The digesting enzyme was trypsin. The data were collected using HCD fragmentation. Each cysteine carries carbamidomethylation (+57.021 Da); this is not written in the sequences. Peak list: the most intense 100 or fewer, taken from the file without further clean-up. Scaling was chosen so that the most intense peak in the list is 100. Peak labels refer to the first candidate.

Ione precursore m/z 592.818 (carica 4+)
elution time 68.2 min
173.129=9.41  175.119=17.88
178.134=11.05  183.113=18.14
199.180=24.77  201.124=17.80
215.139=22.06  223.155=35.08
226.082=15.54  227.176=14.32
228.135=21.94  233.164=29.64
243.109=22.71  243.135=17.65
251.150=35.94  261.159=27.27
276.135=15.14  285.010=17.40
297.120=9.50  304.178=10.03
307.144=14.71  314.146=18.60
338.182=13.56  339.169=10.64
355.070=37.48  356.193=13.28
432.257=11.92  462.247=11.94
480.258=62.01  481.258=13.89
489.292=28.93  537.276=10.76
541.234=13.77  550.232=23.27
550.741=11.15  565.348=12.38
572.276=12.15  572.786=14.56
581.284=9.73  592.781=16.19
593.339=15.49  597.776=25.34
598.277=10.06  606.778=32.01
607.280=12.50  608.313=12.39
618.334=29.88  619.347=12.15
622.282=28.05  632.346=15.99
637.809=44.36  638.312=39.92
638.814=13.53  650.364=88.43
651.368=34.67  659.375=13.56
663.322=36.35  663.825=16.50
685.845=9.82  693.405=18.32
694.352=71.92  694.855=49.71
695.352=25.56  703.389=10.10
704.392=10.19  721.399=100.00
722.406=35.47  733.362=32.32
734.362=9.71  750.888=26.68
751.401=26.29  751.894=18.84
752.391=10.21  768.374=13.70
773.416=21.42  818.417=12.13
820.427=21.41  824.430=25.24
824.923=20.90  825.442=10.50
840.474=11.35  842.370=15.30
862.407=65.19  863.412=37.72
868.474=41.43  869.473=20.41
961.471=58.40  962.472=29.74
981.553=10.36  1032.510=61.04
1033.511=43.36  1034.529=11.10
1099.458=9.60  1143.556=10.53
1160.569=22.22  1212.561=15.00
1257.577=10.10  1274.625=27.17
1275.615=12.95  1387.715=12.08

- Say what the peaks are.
  489.292 y3+, 618.334 y4+, 733.362 y5+, 862.407 y6+, 961.471 y7+, 1032.510 y8+, 1160.569 y9+, 1274.625 y10+, 637.809 y10++, 1387.715 y11+, 694.352 y11++, 750.888 y12++, 824.430 y13++, 251.150 b2+, 480.258 b5+, 650.364 b7+, 721.399 b8+, 868.474 b9+, 981.553 b10+, 704.392 b14++, 1143.556 y9-NH3+, 572.276 y9-NH3++, 1257.577 y10-NH3+, 685.845 y11-NH3++, 304.178 b3-H2O+, 462.247 b5-H2O+, 632.346 b7-H2O+, 703.389 b8-H2O+, 223.155 a2+, 693.405 a8+, 840.474 a9+, 199.180 internal LL-CO, 227.176 internal LL, 228.135 internal LN, 233.164 internal FL-CO, 243.109 internal NQ, 261.159 internal FL, 276.135 internal GAF, 314.146 internal NQA, 356.193 internal LNQ, 481.258 b5+ iso1, 638.312 y10++ iso1, 638.814 y10++ iso2, 651.368 b7+ iso1, 694.855 y11++ iso1, 695.352 y11++ iso2, 722.406 b8+ iso1, 734.362 y5+ iso1, 863.412 y6+ iso1, 869.473 b9+ iso1, 962.472 y7+ iso1, 1033.511 y8+ iso1

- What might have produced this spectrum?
    HIATGLGAFLLNQAVEDEWRK (0.99)

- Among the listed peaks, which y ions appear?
  y3, y4, y5, y6, y7, y8, y9, y10, y11, y12 and y13.

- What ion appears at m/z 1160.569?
  m/z 1160.569 is labelled y9+, which refers to the last 9 residues (QAVEDEWRK), charge 1+.